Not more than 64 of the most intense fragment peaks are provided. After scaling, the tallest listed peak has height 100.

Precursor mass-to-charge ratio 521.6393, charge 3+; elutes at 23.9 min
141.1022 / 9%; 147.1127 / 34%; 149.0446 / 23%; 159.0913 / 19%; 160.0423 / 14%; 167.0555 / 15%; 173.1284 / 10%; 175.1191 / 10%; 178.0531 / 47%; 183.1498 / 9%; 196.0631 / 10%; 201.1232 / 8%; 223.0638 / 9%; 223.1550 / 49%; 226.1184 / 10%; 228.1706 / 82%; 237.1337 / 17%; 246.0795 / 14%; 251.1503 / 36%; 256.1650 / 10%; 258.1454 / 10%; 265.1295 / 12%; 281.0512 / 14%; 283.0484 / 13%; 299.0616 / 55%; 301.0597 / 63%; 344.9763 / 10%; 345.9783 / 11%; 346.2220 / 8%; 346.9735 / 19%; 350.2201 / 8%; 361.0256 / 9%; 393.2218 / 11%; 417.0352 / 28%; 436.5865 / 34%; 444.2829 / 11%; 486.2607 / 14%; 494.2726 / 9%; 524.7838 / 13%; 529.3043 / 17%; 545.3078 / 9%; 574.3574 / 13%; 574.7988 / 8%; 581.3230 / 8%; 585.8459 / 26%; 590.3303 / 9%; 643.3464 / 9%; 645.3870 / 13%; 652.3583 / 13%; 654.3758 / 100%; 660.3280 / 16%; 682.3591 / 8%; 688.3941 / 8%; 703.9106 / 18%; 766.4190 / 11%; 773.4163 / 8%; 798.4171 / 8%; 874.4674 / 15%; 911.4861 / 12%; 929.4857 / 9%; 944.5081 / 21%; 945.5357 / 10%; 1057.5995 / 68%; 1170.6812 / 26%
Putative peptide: (+57.02)-VVHIIQSREPSLK
How sure: 0.85
Chemical formula: C69H119N21O20
Precursor error: +1.3 ppm
Cleavages seen: 8 of 12
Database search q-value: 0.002
Precursor neutral mass: 1561.896 Da
Order not fixed by the main ion series: Q6-E9, P10-S11
Peak annotations: 147.1127 (y1), 228.1706 (a2), 256.1650 (b2), 350.2201 (internal VHI), 393.2218 (b3), 436.5865 (y11^3+), 444.2829 (y4), 529.3043 (y9^2+), 585.8459 (y10^2+), 643.3464 (b11-18^2+), 652.3583 (b11^2+), 654.3758 (y11^2+), 703.9106 (y12^2+), 944.5081 (y8), 1057.5995 (y9), 1170.6812 (y10)

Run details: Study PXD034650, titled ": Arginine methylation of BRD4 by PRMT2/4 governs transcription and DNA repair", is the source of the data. The sample comes from Homo sapiens. The sample: strain: HEK293T; material: Myc-BRD4 immunoprecipitate gel band; genotype: overexpression of Myc-BRD4. Proteins were subjected to digestion with trypsin. Spectra from Orbitrap Fusion Lumos, fragmentation method HCD.